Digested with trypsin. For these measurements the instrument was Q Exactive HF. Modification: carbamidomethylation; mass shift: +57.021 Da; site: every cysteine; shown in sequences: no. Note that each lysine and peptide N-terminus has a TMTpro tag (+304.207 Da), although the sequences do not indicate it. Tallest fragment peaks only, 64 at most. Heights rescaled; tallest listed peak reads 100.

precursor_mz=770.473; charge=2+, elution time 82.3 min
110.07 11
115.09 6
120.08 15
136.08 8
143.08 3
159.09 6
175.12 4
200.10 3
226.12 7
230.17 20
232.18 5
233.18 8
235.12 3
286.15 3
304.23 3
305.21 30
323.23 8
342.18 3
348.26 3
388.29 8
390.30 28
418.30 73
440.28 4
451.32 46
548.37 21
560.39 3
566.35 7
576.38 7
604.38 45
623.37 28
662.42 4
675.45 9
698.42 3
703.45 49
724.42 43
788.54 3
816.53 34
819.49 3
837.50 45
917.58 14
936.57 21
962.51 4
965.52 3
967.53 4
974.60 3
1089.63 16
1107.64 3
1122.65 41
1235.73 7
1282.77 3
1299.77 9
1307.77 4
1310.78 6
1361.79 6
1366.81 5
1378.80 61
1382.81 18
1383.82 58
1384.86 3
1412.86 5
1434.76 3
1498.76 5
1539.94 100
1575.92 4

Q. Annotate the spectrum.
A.
451.32 → y1 +K
566.35 → y2 +D
623.37 → y3 +G
724.42 → y4 +T
837.50 → y5 +L
936.57 → y6 +V
1122.65 → y7 +W
418.30 → b1 +I
604.38 → b2 +W
703.45 → b3 +V
816.53 → b4 +L
917.58 → b5 +T
974.60 → b6 +G
1089.63 → b7 +D
819.49 → y5-H2O
390.30 → a1
576.38 → a2
675.45 → a3
788.54 → a4
1539.94 → prec
286.15 → WV internal
159.09 → immonium W
305.21 → intact tag

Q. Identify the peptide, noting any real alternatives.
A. IWVLTGDK - 90%; or LWVLTGDK - 5%
I/L variants: identical fragment masses.

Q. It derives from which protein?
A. Phospholipid-transporting ATPase IC (Atp8b1, D4AA47), residues 728 to 735; the same sequence is also encoded elsewhere (other genes: 8).

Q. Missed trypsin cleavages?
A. No, none.